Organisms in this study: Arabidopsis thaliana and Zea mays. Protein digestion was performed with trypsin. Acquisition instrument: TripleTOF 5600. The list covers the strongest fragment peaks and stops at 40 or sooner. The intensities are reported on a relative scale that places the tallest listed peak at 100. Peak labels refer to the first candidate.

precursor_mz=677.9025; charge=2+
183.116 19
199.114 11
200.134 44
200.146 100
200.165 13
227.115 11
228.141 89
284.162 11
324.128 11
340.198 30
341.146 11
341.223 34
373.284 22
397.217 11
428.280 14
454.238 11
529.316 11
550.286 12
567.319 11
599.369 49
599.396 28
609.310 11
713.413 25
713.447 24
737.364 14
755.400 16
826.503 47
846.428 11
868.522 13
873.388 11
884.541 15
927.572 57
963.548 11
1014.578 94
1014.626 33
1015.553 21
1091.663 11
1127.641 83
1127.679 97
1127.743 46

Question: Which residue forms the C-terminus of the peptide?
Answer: That is lysine (K).

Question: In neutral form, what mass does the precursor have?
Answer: 1353.790 Da. Working: subtract the proton mass 1.00728 from the m/z, then multiply by 2.

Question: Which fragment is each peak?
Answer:
- y3 +LLK, 373.284
- y5 +PE, 599.369
- y6 +N, 713.413
- y7 +I, 826.503
- y8 +T, 927.572
- y9 +S, 1014.578
- y10 +L, 1127.679
- b2 +NI, 228.141
- b3 +L, 341.223
- b5 +ST, 529.316
- a2, 200.134
- int NPE, 341.146
- int INPE, 454.238

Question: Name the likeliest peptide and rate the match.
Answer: NILSTINPELLK
Reliability: 0.99
Alternative assignments: none

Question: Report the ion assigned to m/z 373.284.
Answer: Ion y3 is the peak at m/z 373.284: the last 3 residues (LLK), charge 1+.